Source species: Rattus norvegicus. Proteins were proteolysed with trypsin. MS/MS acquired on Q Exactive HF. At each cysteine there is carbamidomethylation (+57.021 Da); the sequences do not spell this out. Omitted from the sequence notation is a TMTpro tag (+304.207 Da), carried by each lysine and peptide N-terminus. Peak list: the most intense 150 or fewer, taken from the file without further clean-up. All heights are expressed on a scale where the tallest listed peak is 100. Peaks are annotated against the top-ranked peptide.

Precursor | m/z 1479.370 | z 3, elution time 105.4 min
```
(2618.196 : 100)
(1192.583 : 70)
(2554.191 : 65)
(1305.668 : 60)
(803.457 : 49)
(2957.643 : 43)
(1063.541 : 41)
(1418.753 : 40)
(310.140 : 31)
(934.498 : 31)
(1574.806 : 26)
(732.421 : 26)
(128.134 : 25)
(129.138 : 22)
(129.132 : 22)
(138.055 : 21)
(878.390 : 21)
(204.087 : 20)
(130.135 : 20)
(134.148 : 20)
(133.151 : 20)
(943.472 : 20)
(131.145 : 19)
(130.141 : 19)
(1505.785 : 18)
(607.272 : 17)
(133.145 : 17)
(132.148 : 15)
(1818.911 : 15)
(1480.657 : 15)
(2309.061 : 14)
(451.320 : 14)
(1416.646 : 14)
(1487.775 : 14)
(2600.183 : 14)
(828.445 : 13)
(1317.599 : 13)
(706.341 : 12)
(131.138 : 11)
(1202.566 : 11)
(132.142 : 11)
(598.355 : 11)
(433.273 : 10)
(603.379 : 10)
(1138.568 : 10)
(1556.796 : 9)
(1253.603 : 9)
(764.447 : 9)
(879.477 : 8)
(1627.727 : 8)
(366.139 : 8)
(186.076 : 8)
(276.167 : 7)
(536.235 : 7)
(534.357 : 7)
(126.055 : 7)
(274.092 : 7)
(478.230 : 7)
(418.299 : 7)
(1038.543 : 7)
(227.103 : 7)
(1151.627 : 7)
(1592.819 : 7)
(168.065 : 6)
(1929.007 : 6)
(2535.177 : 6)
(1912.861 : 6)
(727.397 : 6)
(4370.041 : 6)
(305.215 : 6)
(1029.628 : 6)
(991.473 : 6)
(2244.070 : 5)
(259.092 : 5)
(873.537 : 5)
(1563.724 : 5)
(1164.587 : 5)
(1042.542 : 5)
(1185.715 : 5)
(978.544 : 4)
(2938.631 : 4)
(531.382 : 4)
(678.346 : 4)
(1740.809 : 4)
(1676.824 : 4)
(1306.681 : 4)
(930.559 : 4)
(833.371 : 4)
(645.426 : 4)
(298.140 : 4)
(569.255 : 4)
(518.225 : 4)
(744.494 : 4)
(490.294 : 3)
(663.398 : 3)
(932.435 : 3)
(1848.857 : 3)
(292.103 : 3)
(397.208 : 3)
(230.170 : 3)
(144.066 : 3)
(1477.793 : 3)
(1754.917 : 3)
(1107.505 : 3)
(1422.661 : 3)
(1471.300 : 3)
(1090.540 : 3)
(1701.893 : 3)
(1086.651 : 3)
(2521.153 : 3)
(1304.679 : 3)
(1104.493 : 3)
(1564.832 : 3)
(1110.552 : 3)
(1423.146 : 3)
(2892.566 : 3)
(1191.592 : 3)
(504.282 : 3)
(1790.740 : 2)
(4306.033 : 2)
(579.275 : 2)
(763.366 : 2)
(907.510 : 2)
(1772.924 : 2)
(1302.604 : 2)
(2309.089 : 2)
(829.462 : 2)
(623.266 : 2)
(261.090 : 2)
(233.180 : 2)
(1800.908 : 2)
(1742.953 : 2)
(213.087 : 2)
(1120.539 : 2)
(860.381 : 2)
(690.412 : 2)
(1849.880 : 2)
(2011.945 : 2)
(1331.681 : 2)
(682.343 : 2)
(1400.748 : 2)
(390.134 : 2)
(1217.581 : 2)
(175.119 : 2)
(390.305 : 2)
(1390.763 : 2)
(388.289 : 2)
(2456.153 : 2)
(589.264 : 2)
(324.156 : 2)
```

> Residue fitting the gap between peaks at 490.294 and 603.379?
Subtraction gives 113.085, which matches the residue mass of leucine or isoleucine (L/I) (113.084).

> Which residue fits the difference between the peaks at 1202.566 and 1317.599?
A gap of 115.033 fits aspartate (D), residue mass 115.027.

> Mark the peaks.
y1 451.32
y2 598.36
y3 727.40
y4 828.45
y5 943.47
y6 1042.54
y7 1202.57
y8 1317.60
y10 1627.73
y11 1740.81
y13 1912.86
y14 2011.95
y17 2309.06
y19 2521.15
y20 2618.20
y22^2 1422.66
b1 433.27
b2 490.29
b3 603.38
b4 732.42
b5 803.46
b6 934.50
b7 1063.54
b8 1192.58
b9 1305.67
b10 1418.75
b11 1505.79
b12 1592.82
b14 1818.91
y2-64 534.36
y3-64 663.40
y4-64 764.45
y5-64 879.48
y6-64 978.54
y7-64 1138.57
y8-64 1253.60
y10-64 1563.72
y11-64 1676.82
y13-64 1848.86
y20-64 2554.19
y20-18 2600.18
b10-18 1400.75
b11-18 1487.78
b12-18 1574.81
b14-18 1800.91
a8 1164.59
a10 1390.76
a11 1477.79
internal-PD 213.09
internal-PE 227.10
internal-EE 259.09
internal-ME 261.09
internal-PAE 298.14
internal-PPD 310.14
internal-PEP 324.16
internal-MEE 390.13
internal-PAEV 397.21
internal-PPDPA 478.23
internal-PEPPD 536.24
internal-PAEVGD 569.26
internal-PPDPAE 607.27
cleaved tag 305.22
reporter 128.13
reporter 129.13
reporter 129.14
reporter 130.14
reporter 130.14
reporter 131.14
reporter 131.15
reporter 132.14
reporter 132.15
reporter 133.15
reporter 133.15
reporter 134.15
b9 iso1 1306.68

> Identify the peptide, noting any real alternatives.
QGLEAMEEILSSPEPPDPAEVGDLFYDCVDTEM[+15.9949]K 99%

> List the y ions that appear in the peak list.
y1, y2, y3, y4, y5, y6, y7, y8, y10, y11, y13, y14, y17, y19, y20 and y22.

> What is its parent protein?
Secernin-1 (Scrn1, Q6AY84), residues 378 to 411.